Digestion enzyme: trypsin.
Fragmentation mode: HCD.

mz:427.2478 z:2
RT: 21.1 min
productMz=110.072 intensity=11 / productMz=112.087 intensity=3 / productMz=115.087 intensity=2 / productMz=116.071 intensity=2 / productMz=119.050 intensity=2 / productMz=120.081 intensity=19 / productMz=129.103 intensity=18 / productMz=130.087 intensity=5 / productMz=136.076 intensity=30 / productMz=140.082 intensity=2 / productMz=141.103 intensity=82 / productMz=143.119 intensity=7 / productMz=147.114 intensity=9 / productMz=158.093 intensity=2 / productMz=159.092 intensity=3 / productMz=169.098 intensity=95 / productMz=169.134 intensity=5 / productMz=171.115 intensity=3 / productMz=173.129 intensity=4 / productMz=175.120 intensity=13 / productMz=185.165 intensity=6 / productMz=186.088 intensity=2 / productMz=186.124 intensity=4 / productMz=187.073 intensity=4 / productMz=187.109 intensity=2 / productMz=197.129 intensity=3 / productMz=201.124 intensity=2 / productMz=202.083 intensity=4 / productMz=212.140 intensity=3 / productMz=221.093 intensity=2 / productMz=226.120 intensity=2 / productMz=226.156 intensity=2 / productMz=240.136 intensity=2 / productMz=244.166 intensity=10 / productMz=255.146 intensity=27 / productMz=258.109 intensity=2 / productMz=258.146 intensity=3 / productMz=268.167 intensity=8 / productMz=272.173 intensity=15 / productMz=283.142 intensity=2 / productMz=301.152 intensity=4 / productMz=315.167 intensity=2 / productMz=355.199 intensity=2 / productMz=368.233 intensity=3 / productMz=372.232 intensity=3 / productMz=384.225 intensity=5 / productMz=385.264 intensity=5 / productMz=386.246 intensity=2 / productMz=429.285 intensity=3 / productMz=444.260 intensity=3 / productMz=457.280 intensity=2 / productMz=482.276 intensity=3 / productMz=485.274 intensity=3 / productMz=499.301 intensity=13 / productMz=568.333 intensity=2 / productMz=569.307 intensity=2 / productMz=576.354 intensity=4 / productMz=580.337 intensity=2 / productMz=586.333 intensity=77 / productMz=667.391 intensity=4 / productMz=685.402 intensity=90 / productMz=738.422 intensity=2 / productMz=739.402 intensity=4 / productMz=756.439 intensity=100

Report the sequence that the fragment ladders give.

The neutral mass of the precursor (m/z 427.2478, 2+) is 852.481 Da.

From the C-terminus, the y series, with water plus one proton (19.018) as its origin:
y1 175.120: +156.102 = R
y2 272.173: +97.053 = P
y4 499.301: +227.128 = a gap that may be A + R, or L/I + N, or Q + V (this step gives no order)
y5 586.333: +87.032 = S
y6 685.402: +99.069 = V
y7 756.439: +71.037 = A
Going from the last y ion to the whole peptide (MH+): 97.05 = P

b series, read from the N-terminus, starting from a proton (1.007):
b2 169.098: +168.091 = a gap that may be A + P (this step gives no order)
b3 268.167: +99.069 = V
b4 355.199: +87.032 = S

Together the steps give PAVS[227.128 Da]PR, with each open stretch written as its mass.

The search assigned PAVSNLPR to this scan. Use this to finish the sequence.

227.128: NL, 227.127 by calculation
The peptide's calculated mass is 852.482 Da.

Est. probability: 0.99
Fragment annotation: 112.087 is imm(R-NH3); 141.103 is a2; 143.119 is int(AV-CO); 158.093 is y1-NH3; 169.098 is b2; 171.115 is int(AV); 175.120 is y1; 187.109 is int(VS); 202.083 is int(SN); 240.136 is int(AVS-H2O); 255.146 is y2-NH3; 258.146 is int(AVS); 268.167 is b3; 272.173 is y2; 283.142 is int(VSN-H2O); 301.152 is int(VSN); 315.167 is int(SNL); 355.199 is b4; 368.233 is y3-NH3; 482.276 is y4-NH3; 499.301 is y4; 569.307 is y5-NH3; 586.333 is y5; 667.391 is y6-H2O; 685.402 is y6; 738.422 is y7-H2O; 756.439 is y7